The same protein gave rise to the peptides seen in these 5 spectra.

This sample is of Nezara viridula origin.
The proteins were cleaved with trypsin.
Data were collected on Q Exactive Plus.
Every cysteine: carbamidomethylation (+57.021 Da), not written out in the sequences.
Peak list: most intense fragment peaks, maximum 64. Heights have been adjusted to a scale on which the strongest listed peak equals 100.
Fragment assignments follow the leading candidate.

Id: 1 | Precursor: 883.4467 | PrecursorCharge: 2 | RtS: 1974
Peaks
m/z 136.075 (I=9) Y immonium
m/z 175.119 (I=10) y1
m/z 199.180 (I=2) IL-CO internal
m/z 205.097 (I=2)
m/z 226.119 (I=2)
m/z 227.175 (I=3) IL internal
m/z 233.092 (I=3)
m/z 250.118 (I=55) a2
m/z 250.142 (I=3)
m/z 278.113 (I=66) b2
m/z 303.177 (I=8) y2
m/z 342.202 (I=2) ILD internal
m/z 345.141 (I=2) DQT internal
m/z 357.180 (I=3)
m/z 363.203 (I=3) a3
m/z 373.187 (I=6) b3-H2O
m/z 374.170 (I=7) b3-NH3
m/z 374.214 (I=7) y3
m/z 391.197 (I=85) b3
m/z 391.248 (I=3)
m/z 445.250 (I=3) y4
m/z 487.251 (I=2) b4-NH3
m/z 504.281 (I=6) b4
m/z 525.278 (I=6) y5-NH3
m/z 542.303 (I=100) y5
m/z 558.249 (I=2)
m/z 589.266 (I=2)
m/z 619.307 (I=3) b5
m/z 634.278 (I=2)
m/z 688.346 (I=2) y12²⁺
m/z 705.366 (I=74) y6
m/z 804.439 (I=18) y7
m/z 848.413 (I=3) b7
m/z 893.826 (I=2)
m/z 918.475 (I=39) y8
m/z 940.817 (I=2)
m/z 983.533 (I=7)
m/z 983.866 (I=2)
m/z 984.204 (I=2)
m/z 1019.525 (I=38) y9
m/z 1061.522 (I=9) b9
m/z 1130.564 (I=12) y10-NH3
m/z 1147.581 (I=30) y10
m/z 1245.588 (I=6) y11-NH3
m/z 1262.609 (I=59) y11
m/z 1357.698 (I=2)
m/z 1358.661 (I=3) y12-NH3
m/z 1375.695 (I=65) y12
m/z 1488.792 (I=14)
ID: NYILDQTNVYPAAQR
Chance of being right: 0.99

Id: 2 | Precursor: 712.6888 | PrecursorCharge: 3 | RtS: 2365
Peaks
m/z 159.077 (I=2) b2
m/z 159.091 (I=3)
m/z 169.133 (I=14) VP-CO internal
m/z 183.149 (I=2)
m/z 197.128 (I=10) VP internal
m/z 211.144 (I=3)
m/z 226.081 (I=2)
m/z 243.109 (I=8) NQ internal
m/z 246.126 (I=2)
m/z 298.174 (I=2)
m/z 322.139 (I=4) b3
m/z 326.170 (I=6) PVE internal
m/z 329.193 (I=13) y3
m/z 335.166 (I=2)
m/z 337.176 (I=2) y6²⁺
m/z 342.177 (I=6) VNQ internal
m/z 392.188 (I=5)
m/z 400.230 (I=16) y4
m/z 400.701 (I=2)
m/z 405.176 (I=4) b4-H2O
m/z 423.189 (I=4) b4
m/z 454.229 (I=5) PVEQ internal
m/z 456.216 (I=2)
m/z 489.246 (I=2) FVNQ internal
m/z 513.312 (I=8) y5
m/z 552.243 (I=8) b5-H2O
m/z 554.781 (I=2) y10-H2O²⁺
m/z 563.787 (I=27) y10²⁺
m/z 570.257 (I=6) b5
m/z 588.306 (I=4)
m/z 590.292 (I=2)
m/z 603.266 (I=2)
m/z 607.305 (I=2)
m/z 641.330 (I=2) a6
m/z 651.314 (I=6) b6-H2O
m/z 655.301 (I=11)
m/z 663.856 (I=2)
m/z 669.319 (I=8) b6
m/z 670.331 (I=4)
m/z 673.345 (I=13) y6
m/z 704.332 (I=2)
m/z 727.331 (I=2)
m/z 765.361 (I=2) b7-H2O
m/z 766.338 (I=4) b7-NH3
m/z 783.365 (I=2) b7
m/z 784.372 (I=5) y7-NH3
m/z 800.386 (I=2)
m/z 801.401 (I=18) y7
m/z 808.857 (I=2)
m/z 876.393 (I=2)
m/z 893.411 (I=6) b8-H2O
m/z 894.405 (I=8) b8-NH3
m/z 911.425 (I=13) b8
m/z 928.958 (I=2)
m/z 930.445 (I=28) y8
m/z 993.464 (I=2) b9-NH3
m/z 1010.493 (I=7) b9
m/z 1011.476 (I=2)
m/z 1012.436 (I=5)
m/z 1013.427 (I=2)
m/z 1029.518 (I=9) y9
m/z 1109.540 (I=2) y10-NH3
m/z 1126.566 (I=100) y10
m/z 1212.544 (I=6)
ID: TGYTFVNQVPVEQCIAGPR
Chance of being right: 0.99

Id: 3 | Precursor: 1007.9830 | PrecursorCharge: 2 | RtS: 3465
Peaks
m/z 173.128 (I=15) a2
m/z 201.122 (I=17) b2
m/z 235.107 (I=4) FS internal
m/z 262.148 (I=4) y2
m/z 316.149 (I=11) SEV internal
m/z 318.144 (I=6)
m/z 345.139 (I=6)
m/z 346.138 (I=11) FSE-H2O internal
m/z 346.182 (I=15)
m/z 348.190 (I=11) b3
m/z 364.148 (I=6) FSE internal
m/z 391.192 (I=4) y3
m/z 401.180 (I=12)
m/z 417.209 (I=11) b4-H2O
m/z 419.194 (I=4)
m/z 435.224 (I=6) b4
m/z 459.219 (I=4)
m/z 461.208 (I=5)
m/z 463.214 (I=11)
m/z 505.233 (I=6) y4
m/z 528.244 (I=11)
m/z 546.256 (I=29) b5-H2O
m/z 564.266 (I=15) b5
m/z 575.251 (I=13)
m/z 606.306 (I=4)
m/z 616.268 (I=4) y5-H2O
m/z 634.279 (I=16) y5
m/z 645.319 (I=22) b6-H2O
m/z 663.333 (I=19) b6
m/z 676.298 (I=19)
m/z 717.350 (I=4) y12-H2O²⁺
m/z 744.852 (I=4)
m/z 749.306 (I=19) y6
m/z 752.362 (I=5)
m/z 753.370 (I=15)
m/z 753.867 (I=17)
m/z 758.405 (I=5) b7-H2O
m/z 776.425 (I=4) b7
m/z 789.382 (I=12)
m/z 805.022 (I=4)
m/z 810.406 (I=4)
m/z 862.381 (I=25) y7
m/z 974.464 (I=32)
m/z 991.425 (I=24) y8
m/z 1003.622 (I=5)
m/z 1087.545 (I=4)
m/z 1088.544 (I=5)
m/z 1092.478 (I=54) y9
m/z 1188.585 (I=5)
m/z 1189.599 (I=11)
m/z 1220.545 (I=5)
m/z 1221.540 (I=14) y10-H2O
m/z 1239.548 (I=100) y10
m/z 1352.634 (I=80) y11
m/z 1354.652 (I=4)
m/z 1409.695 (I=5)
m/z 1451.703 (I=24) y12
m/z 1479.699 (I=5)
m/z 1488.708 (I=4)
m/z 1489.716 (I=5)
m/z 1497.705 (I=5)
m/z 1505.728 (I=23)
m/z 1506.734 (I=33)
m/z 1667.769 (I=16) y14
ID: SIFSEVIFTELDENESR
Chance of being right: 0.99

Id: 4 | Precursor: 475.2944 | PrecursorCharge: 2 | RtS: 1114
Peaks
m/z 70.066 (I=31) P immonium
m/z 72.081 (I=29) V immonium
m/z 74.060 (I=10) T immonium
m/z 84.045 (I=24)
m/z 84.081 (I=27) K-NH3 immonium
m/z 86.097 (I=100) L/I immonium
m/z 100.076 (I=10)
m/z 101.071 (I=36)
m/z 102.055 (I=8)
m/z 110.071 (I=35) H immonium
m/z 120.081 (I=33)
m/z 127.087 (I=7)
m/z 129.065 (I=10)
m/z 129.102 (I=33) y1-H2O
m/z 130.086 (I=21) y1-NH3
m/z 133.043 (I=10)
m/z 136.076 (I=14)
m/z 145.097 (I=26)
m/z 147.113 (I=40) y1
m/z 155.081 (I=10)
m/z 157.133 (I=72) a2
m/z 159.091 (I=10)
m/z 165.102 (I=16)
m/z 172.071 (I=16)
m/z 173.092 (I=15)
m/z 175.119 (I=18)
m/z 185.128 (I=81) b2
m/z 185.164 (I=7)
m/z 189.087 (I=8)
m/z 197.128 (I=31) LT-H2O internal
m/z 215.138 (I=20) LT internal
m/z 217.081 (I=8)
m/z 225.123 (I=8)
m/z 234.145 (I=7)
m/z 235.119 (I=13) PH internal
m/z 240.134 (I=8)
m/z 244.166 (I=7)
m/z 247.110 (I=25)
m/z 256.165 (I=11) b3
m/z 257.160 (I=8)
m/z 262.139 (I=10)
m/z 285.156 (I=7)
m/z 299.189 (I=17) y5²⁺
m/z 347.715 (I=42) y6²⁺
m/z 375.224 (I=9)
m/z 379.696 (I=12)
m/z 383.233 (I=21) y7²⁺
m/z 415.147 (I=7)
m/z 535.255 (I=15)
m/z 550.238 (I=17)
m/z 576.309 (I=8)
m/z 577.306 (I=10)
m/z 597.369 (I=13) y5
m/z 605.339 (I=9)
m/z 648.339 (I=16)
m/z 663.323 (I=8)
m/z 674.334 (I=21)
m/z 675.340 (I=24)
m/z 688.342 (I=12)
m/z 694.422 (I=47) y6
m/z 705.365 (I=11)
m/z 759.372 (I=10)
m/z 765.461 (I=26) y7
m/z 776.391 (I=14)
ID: ALAPHVLTK
Chance of being right: 0.98

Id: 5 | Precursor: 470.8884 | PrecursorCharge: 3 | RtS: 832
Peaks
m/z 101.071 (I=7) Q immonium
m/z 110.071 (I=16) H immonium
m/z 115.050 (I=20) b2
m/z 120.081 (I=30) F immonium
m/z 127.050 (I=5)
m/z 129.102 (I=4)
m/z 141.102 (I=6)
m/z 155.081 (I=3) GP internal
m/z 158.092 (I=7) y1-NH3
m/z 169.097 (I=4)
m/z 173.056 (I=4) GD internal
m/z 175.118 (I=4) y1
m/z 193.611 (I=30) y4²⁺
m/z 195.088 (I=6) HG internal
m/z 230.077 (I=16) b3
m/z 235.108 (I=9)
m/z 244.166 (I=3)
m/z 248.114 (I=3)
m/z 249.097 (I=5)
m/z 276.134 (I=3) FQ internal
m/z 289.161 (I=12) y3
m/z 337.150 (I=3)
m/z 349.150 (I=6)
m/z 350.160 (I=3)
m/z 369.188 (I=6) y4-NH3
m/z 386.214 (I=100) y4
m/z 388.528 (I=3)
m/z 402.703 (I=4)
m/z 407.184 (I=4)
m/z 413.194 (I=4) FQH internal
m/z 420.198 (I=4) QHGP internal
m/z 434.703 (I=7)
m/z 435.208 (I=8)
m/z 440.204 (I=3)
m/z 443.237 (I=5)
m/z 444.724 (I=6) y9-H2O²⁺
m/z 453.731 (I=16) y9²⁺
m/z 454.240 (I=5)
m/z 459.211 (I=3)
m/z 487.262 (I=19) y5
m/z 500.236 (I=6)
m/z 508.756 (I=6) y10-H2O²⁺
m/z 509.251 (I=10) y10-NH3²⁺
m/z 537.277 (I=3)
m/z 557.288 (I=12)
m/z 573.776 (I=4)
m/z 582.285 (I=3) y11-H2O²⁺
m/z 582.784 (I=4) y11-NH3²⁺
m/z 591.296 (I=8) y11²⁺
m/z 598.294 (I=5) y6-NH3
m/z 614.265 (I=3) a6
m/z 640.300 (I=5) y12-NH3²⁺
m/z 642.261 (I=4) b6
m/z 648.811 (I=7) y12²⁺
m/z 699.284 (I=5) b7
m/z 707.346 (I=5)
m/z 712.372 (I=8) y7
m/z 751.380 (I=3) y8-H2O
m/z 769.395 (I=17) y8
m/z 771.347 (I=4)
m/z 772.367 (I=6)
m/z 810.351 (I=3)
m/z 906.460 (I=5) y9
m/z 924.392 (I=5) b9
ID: GGDFQHGPQTPGGR
Chance of being right: 0.99

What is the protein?
Uncharacterized protein (NEZAVI_LOCUS235, A0A9P0GWJ9).

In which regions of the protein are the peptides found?
ALAPHVLTK (413-421), TGYTFVNQVPVEQCIAGPR (440-458), NYILDQTNVYPAAQR (546-560), SIFSEVIFTELDENESR (616-632), GGDFQHGPQTPGGR (662-675).

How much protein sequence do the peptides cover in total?
They cover 74 of 971 residues (8%).